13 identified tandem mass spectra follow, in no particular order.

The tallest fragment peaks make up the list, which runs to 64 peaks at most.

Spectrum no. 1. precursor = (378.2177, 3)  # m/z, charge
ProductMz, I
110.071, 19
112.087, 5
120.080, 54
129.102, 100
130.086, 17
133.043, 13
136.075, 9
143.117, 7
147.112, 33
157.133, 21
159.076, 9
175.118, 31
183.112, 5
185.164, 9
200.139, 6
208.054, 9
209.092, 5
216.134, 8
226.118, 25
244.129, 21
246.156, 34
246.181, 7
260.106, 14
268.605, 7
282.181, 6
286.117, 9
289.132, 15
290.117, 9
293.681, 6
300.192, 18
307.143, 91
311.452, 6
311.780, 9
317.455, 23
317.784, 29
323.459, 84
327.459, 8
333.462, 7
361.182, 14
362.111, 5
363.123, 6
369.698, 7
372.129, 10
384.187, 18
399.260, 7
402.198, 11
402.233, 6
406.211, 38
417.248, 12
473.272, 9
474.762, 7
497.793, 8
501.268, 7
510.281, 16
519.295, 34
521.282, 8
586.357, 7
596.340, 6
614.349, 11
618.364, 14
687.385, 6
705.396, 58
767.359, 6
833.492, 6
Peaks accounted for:
147.112 → y1
307.143 → y2
406.211 → y3
519.295 → y4
618.364 → y5
705.396 → y6
833.492 → y7
417.248 → y7 2+
474.762 → y8 2+
510.281 → y9 2+
614.349 → b6
129.102 → y1-H2O
130.086 → y1-NH3
289.132 → y2-H2O
290.117 → y2-NH3
687.385 → y6-H2O
596.340 → b6-H2O
157.133 → a2
586.357 → a6
282.181 → int SVL-H2O
300.192 → int SVL
399.260 → int SVLV
402.198 → int ADKS
133.043 → C(cam) immonium
First choice: LADKSVLVC[+57.0215]K 99%
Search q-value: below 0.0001
Taxon: Homo sapiens

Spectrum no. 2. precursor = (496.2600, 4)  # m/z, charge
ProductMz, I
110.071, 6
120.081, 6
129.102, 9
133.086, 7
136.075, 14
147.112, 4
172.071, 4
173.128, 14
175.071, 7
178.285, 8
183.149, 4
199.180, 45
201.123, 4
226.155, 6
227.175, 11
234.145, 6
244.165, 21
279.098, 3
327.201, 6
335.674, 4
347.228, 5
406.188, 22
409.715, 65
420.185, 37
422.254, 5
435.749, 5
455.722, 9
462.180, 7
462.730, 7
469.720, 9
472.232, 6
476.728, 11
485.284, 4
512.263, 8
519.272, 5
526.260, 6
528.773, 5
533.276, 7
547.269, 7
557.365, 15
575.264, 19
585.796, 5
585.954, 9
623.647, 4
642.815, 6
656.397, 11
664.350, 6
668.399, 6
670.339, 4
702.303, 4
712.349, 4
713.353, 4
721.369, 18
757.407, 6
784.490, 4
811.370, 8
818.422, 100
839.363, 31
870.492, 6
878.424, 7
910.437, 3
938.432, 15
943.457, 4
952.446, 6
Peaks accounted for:
147.112 → y1
244.165 → y2
664.350 → y5
721.369 → y6
818.422 → y7
409.715 → y7 2+
878.424 → y16 2+
585.954 → y16 3+
623.647 → y17 3+
227.175 → b2
129.102 → y1-H2O
226.155 → y2-H2O
199.180 → a2
172.071 → int GN
462.180 → int PGFC[+57.0215]
575.264 → int PGFC[+57.0215]L
110.071 → H immonium
120.081 → F immonium
First choice: LIGNESKGEHVPGFC[+57.0215]LPK 90%
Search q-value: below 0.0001
Taxon: Homo sapiens

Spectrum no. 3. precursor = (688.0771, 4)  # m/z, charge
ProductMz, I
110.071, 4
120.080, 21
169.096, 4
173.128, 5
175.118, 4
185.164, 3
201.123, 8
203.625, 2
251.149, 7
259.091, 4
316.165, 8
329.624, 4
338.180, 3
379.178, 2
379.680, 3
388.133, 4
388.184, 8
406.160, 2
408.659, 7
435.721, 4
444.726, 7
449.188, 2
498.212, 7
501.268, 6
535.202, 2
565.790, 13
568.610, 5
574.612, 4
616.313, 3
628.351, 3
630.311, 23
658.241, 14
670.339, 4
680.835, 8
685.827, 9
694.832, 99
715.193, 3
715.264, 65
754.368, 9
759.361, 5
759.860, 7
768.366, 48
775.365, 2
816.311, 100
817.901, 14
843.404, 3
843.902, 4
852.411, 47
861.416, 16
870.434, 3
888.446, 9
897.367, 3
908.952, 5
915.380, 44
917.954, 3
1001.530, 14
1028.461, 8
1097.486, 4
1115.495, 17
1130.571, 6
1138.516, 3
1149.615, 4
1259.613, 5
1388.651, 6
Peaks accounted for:
175.118 → y1
338.180 → y2
498.212 → y3
658.241 → y4
329.624 → y4 2+
715.264 → y5
816.311 → y6
408.659 → y6 2+
915.380 → y7
1028.461 → y8
1115.495 → y9
251.149 → b2
775.365 → b6
388.184 → b6 2+
888.446 → b7
444.726 → b7 2+
1001.530 → b8
501.268 → b8 2+
1130.571 → b9
565.790 → b9 2+
1259.613 → b10
630.311 → b10 2+
1388.651 → b11
694.832 → b11 2+
768.366 → b12 2+
817.901 → b13 2+
861.416 → b14 2+
574.612 → b14 3+
917.954 → b15 2+
897.367 → y7-H2O
449.188 → y7-H2O 2+
1097.486 → y9-H2O
379.178 → b6-H2O 2+
870.434 → b7-H2O
435.721 → b7-H2O 2+
685.827 → b11-H2O 2+
759.361 → b12-H2O 2+
852.411 → b14-H2O 2+
908.952 → b15-H2O 2+
173.128 → int SI-CO
201.123 → int SI
259.091 → int EE
388.133 → int EEE
406.160 → int EEF
535.202 → int EEEF
110.071 → H immonium
120.080 → F immonium
759.860 → b12-H2O 2+ isotope
First choice: HLWNHSIIEEEFVSLVTGC[+57.0215]C[+57.0215]YR 99%
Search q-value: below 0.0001
Taxon: Homo sapiens

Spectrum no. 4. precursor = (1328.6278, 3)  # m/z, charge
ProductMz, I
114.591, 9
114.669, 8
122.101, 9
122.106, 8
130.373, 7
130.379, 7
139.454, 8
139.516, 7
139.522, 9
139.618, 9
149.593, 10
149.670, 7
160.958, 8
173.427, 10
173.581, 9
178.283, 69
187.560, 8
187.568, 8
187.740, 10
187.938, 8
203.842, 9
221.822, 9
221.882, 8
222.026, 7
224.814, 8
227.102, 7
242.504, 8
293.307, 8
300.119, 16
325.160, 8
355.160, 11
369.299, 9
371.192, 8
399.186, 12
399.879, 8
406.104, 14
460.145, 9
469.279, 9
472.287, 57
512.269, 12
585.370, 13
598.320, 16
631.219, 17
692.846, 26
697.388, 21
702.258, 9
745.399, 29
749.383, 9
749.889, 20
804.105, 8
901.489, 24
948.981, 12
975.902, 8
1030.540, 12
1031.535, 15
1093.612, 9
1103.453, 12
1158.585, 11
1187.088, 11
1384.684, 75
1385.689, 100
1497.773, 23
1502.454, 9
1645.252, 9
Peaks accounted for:
472.287 → y4
585.370 → y5
745.399 → y6
901.489 → y8
1030.540 → y9
1158.585 → y10
1384.684 → y12
692.846 → y12 2+
1497.773 → y13
749.383 → y13 2+
697.388 → b8
300.119 → int PSD
355.160 → int PEQ
399.186 → int PSDV
460.145 → int C[+57.0215]PSD
512.269 → int PSDVL
631.219 → int PSDSED
1031.535 → y9 isotope
1385.689 → y12 isotope
First choice: EVVGGALAPSDSEDPFLDEC[+57.0215]PSDVLPEQEGVC[+57.0215]LPLSR 90%
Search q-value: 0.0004
Taxon: Homo sapiens

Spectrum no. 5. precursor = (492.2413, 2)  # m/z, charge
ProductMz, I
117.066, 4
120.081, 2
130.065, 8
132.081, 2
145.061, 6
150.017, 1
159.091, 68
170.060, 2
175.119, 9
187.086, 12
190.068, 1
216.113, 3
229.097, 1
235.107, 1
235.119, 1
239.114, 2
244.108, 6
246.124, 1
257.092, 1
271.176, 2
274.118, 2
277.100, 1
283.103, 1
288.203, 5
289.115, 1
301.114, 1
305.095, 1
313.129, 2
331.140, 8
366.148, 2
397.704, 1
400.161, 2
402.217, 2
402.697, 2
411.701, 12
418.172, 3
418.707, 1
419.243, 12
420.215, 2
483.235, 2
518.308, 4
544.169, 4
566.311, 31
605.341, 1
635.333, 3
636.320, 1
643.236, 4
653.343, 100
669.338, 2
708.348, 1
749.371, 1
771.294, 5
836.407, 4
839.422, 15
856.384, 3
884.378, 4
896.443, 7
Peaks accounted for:
175.119 → y1
288.203 → y2
419.243 → y3
566.311 → y4
653.343 → y5
839.422 → y6
420.215 → y6 2+
896.443 → y7
145.061 → b2
331.140 → b3
418.172 → b4
271.176 → y2-NH3
402.217 → y3-NH3
635.333 → y5-H2O
636.320 → y5-NH3
411.701 → y6-NH3 2+
313.129 → b3-H2O
400.161 → b4-H2O
117.066 → a2
483.235 → prec-H2O 2+
216.113 → int GW-CO
235.107 → int SF
244.108 → int GW
246.124 → int WS-CO
274.118 → int WS
366.148 → int SFM
120.081 → F immonium
159.091 → W immonium
First choice: SGWSFMLR 99%
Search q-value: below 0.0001
Taxon: Homo sapiens

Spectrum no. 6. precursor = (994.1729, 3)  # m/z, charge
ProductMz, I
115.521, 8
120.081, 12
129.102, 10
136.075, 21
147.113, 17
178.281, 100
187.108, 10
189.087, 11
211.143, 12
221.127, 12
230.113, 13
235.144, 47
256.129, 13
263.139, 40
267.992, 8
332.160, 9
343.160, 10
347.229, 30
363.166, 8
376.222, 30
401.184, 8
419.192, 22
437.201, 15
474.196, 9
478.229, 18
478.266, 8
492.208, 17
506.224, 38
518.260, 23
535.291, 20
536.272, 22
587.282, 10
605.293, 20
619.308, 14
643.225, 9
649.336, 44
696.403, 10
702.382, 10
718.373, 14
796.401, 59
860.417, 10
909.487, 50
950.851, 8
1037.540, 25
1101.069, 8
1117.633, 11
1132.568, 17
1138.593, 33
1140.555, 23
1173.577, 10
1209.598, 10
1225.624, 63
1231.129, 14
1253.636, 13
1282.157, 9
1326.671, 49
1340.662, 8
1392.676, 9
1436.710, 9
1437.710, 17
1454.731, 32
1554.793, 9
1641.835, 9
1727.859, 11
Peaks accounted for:
147.113 → y1
347.229 → y3
478.266 → y4
535.291 → y5
649.336 → y6
796.401 → y7
909.487 → y8
1037.540 → y9
1138.593 → y10
1225.624 → y11
1326.671 → y12
1454.731 → y13
1727.859 → y16
263.139 → b2
437.201 → b4
536.272 → b5
1140.555 → b10
1253.636 → b11
1340.662 → b12
129.102 → y1-H2O
1436.710 → y13-H2O
1437.710 → y13-NH3
332.160 → b3-H2O
419.192 → b4-H2O
518.260 → b5-H2O
718.373 → b7-H2O
235.144 → a2
187.108 → int VS
189.087 → int TS
230.113 → int QT
363.166 → int SFQ
492.208 → int SFQE
120.081 → F immonium
136.075 → Y immonium
First choice: YVSSVLSFQEISSVQTSTQLFNGMTVK 99%
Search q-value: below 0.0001
Taxon: Homo sapiens

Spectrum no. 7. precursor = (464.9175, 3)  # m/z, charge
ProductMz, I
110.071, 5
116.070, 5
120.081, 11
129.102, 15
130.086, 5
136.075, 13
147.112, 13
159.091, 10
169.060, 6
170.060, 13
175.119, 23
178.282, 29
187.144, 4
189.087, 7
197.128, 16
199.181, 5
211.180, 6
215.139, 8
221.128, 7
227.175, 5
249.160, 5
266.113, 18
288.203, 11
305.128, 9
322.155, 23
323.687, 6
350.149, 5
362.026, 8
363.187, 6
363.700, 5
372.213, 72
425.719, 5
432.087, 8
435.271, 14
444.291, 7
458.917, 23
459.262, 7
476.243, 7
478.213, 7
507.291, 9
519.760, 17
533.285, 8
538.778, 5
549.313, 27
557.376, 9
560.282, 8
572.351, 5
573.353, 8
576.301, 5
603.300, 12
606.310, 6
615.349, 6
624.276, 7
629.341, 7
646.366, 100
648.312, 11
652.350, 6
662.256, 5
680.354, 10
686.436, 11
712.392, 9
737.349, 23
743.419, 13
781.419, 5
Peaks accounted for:
147.112 → y1
363.187 → y3
478.213 → y4
606.310 → y5
737.349 → y6
425.719 → y7 2+
476.243 → y8 2+
519.760 → y9 2+
576.301 → y10 2+
129.102 → y1-H2O
130.086 → y1-NH3
458.917 → prec-H2O 3+
First choice: QLLSTIMKDSEK 99%
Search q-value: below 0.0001
Taxon: Homo sapiens

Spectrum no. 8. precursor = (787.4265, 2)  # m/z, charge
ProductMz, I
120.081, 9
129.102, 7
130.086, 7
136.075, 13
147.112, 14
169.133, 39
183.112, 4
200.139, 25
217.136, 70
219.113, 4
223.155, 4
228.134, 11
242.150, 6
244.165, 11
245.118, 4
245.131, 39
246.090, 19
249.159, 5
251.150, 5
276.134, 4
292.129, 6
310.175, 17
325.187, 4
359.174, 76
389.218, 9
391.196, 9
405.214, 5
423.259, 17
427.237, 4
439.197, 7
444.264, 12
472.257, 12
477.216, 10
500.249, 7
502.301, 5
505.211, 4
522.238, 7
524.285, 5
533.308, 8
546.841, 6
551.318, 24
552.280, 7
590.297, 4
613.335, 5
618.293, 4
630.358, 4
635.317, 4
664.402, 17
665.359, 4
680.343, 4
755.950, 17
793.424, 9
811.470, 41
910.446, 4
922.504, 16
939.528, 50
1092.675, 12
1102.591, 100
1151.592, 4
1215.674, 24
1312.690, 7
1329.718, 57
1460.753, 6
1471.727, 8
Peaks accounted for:
147.112 → y1
310.175 → y2
423.259 → y3
551.318 → y4
664.402 → y5
811.470 → y6
939.528 → y7
1102.591 → y8
1215.674 → y9
1329.718 → y10
665.359 → y10 2+
1460.753 → y11
245.131 → b2
359.174 → b3
472.257 → b4
635.317 → b5
910.446 → b7
1151.592 → b9
129.102 → y1-H2O
130.086 → y1-NH3
533.308 → y4-H2O
922.504 → y7-NH3
1312.690 → y10-NH3
618.293 → b5-NH3
217.136 → a2
444.264 → a4
200.139 → int NL-CO
228.134 → int NL
242.150 → int IQ
246.090 → int MN
276.134 → int QF
292.129 → int YQ
389.218 → int QFI
391.196 → int NLY
405.214 → int LYQ
439.197 → int YQF
502.301 → int FIQL
522.238 → int MNLY
552.280 → int LYQF
120.081 → F immonium
136.075 → Y immonium
First choice: IMNLYQFIQLYK 99%
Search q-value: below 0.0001
Taxon: Homo sapiens

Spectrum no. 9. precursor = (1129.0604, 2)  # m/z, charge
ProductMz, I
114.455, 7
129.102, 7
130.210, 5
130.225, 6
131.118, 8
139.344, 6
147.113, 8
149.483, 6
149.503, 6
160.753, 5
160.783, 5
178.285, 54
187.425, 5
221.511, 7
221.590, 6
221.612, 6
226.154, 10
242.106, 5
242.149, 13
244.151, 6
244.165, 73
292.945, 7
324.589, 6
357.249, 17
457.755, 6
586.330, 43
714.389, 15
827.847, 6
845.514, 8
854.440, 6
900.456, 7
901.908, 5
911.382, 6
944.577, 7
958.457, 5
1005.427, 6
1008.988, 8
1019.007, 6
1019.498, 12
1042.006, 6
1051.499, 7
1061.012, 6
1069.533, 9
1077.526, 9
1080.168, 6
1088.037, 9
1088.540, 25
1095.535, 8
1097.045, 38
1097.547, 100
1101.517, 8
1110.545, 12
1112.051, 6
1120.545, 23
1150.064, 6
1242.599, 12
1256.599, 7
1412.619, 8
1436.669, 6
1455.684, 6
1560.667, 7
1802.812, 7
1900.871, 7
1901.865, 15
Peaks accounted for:
147.113 → y1
244.165 → y2
357.249 → y3
845.514 → y7
944.577 → y8
900.456 → y15 2+
242.149 → b2
1412.619 → b12
1900.871 → b16
129.102 → y1-H2O
226.154 → y2-H2O
1120.545 → prec-NH3 2+
First choice: LQTDSNSWDEHVFELVLPK 90%
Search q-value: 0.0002
Taxon: Homo sapiens

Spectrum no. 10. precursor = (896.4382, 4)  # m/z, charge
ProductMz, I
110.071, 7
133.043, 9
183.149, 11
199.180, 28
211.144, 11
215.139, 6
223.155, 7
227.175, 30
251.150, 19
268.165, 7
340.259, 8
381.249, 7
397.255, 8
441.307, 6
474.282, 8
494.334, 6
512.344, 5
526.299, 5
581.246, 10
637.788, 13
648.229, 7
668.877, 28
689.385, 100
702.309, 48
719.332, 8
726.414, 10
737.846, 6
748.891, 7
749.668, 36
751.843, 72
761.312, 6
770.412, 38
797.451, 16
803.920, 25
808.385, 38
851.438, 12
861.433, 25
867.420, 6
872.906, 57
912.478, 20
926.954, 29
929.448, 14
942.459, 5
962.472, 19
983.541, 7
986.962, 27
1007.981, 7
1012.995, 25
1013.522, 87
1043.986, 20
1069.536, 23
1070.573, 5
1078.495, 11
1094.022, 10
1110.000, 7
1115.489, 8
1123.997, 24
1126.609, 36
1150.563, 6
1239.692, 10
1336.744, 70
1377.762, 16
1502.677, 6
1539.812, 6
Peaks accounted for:
397.255 → y3
526.299 → y4
726.414 → y6
797.451 → y7
912.478 → y8
1013.522 → y9
1126.609 → y10
1239.692 → y11
1336.744 → y12
668.877 → y12 2+
748.891 → y13 2+
251.150 → b2
581.246 → b11 2+
637.788 → b12 2+
702.309 → b13 2+
1502.677 → b14
751.843 → b14 2+
808.385 → b15 2+
872.906 → b16 2+
929.448 → b17 2+
986.962 → b18 2+
1043.986 → b19 2+
1123.997 → b20 2+
749.668 → b20 3+
1115.489 → b20-NH3 2+
223.155 → a2
183.149 → int PL-CO
199.180 → int LI-CO
211.144 → int PL
215.139 → int IT
227.175 → int LI
110.071 → H immonium
133.043 → C(cam) immonium
First choice: HLGNGAC[+57.0215]AHDQLEVIELDNC[+57.0215]PLITDASLEHLK 99%
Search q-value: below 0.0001
Taxon: Homo sapiens

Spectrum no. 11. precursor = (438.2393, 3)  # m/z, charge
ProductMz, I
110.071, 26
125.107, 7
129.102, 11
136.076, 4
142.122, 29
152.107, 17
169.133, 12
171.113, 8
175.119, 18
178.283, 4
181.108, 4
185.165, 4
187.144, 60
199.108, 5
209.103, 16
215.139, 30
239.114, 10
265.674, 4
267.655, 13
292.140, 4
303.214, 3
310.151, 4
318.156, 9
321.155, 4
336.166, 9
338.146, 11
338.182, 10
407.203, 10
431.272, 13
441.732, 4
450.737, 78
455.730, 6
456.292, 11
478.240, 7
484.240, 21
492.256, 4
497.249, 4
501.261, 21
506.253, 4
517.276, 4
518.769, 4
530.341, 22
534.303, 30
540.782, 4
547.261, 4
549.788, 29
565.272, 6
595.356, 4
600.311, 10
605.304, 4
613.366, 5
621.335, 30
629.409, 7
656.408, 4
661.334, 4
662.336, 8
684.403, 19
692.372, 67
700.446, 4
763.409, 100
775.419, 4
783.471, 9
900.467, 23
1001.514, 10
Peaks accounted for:
175.119 → y1
338.182 → y2
534.303 → y4
267.655 → y4 2+
763.409 → y7
900.467 → y8
450.737 → y8 2+
1001.514 → y9
501.261 → y9 2+
549.788 → y10 2+
600.311 → y11 2+
215.139 → b2
621.335 → b6
692.372 → b7
321.155 → y2-NH3
517.276 → y4-NH3
441.732 → y8-H2O 2+
492.256 → y9-H2O 2+
540.782 → y10-H2O 2+
187.144 → a2
171.113 → int TP-CO
181.108 → int HA-CO
199.108 → int TP
209.103 → int HA
239.114 → int TH
292.140 → int THA-H2O
310.151 → int THA
318.156 → int PTH-H2O
336.166 → int PTH
407.203 → int PTHA
478.240 → int PTHAA
565.272 → int PTHAAS
110.071 → H immonium
136.076 → Y immonium
First choice: LTPTHAASPVYR 99%
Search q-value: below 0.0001
Taxon: Homo sapiens

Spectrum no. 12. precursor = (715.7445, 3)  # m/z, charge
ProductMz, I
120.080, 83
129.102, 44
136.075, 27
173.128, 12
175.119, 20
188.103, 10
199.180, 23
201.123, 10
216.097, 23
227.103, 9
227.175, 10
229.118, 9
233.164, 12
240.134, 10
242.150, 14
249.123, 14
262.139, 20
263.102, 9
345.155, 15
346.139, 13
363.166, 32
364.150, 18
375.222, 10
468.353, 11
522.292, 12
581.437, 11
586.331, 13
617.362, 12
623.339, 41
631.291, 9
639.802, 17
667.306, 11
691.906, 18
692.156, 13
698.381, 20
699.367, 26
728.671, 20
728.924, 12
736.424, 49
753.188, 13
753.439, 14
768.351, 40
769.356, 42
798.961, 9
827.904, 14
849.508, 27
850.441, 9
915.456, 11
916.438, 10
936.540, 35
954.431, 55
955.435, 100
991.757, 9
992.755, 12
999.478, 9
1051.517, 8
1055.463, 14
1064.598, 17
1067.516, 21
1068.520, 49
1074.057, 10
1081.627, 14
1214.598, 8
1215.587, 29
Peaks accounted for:
262.139 → y2
375.222 → y3
522.292 → y4
623.339 → y5
736.424 → y6
849.508 → y7
936.540 → y8
1064.598 → y9
468.353 → b4
581.437 → b5
1081.627 → b10
129.102 → y1-H2O
753.439 → b14-NH3 2+
120.080 → F immonium
First choice: LKLLLQGEADQSLLTFIDK 98%
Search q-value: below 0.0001
Taxon: Homo sapiens

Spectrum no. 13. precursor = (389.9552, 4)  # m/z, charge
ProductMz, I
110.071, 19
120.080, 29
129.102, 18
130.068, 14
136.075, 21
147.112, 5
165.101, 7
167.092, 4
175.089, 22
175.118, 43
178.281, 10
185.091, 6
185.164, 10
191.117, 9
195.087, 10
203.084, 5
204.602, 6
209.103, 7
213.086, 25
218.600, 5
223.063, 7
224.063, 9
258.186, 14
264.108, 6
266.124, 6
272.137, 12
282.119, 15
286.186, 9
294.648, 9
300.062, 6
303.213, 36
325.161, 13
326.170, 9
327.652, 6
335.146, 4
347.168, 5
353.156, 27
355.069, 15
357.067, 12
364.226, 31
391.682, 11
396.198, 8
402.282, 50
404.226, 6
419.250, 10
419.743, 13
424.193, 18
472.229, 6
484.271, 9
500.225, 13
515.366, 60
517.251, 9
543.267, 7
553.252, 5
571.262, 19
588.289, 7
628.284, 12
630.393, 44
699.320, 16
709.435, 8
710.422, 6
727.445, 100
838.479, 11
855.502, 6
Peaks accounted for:
175.118 → y1
303.213 → y2
402.282 → y3
515.366 → y4
258.186 → y4 2+
630.393 → y5
727.445 → y6
364.226 → y6 2+
855.502 → y7
404.226 → y10 3+
203.084 → b2
286.186 → y2-NH3
709.435 → y6-H2O
710.422 → y6-NH3
838.479 → y7-NH3
419.250 → y7-H2O 2+
419.743 → y7-NH3 2+
175.089 → a2
167.092 → int GH-CO
185.091 → int PD-CO
195.087 → int GH
209.103 → int HA
213.086 → int PD
264.108 → int SGH-H2O
266.124 → int GHA
282.119 → int SGH
326.170 → int PDL
347.168 → int AFQ
353.156 → int ASGH
110.071 → H immonium
120.080 → F immonium
First choice: MASGHAFQPDLVKR 99%
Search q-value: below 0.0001
Taxon: Homo sapiens

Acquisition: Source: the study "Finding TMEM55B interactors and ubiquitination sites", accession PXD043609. The sample was taken from Homo sapiens. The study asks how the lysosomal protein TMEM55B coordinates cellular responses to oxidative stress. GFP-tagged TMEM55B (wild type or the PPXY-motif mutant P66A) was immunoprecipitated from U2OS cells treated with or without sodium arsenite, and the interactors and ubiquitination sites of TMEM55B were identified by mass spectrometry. The sample: strain: U2OS; material: cells; genotype: overexpression of TMEM55B-GFP; extract: GFP immunoprecipitation, gel bands. The peptides result from digestion with trypsin. Data were collected with HCD fragmentation on Orbitrap Fusion Lumos.